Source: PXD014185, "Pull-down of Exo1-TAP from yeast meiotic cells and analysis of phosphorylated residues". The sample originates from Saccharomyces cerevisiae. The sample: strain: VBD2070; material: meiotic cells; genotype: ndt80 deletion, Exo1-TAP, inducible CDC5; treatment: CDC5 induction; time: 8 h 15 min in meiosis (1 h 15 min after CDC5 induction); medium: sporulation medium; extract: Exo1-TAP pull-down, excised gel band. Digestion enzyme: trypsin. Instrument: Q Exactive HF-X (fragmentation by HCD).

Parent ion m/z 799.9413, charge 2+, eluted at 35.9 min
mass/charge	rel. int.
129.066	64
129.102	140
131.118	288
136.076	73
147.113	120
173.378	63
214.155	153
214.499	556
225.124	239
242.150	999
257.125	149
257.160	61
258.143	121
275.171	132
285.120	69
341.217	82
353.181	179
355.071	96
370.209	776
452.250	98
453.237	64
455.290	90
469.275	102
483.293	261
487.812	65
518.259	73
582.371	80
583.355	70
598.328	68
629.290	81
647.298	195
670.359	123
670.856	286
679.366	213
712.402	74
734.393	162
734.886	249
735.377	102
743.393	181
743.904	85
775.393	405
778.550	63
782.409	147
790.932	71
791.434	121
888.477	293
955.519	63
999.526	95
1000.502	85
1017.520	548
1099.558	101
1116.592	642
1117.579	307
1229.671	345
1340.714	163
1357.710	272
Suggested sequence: IQQLVEIKENEQK, 0.99
Mods: none; Elemental formula: C69H119N19O24; Mass error: +0.3 ppm; Cleavages seen: 12 of 12; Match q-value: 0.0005; Species: Saccharomyces cerevisiae
Marked peaks: {"b2": 242.15, "b3": 370.21, "y9": 1116.59, "y8": 1017.52, "y6": 775.39, "y10": 1229.67, "y7": 888.48, "y11-NH3^2": 670.86, "y11": 1357.71, "b4": 483.29, "y12-NH3^2": 734.89, "b2-NH3": 225.12, "y11^2": 679.37, "y5": 647.30, "y12^2": 743.39, "b3-NH3": 353.18, "y11-NH3": 1340.71, "y12-H2O^2": 734.39, "a2": 214.16, "int(QQ)": 257.13, "y1-H2O": 129.10, "y2": 275.17, "y11-H2O^2": 670.36, "y2-NH3": 258.14, "parent-NH3^2": 791.43, "y1": 147.11, "int(QQLV)": 469.28, "y9-NH3": 1099.56, "y8-H2O": 999.53, "int(LVEI)": 455.29, "y8-NH3": 1000.50, "int(QLV)": 341.22, "y5-H2O": 629.29, "y4": 518.26, "parent-H2O^2": 790.93, "b10^2": 598.33, "y2-H2O": 257.16}